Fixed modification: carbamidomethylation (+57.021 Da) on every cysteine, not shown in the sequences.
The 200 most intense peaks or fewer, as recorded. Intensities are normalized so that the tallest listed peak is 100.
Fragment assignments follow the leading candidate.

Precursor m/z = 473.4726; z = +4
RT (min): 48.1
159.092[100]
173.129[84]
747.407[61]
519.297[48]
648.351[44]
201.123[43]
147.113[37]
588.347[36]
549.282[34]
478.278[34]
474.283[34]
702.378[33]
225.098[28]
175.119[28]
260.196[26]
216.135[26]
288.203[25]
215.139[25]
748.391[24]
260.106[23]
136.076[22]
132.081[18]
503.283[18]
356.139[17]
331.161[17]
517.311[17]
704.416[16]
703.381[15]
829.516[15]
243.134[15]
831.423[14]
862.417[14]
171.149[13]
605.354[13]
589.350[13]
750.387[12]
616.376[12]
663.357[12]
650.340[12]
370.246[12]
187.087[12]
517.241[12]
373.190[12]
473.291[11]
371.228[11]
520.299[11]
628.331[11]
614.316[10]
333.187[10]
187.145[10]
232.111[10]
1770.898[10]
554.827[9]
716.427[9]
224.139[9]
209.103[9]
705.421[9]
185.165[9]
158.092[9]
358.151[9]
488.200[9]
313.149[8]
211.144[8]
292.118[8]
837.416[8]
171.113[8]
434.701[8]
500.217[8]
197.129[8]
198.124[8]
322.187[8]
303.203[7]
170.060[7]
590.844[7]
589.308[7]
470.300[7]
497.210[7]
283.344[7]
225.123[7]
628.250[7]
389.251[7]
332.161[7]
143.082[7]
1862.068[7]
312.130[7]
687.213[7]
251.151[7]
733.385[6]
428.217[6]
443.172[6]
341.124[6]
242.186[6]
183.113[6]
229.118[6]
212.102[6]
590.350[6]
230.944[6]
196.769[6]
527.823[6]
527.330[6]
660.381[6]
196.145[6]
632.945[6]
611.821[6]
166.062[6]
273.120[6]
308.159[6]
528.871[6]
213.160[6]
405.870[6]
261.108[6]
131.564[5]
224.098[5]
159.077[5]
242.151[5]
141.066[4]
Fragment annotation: 147.113 (y1+); 159.092 (imm(W)); 260.196 (y2+); 356.139 (b3+); 370.246 (y3-H2O+); 371.228 (y3-NH3+); 443.172 (b4+); 519.297 (y4+); 520.299 (y4+ isotope); 628.250 (b6+); 650.340 (y5+); 862.417 (y7+)
Best candidate: MSHSNAWSKDPMMQLK [very high, 99%]
Modifications: none | Molecular formula: C80H127N23O24S3 | Calculated monoisotopic mass: 1889.8586 Da | Explained intensity: 18% | Cleavages seen: 8 of 15 | Organism: Dicentrarchus labrax | Order not fixed by the main ion series: M1-H3, N5-A6, W7-K9, D10-P11, M13-Q14
Probably co-isolated: LKEVLSSGQGFVR, 3+, precursor 473.94. Ions: 175.119 (y1+); 242.186 (b2+); 470.300 (b4+); 478.278 (y4+); 663.357 (y6+); 750.387 (y7+)

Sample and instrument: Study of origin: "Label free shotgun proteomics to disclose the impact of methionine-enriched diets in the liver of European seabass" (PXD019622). The sample is from Dicentrarchus labrax. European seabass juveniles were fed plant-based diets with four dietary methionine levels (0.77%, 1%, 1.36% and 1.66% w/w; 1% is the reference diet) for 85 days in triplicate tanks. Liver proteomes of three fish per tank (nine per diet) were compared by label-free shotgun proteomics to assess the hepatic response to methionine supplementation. Protease used: trypsin. The data come from Q Exactive.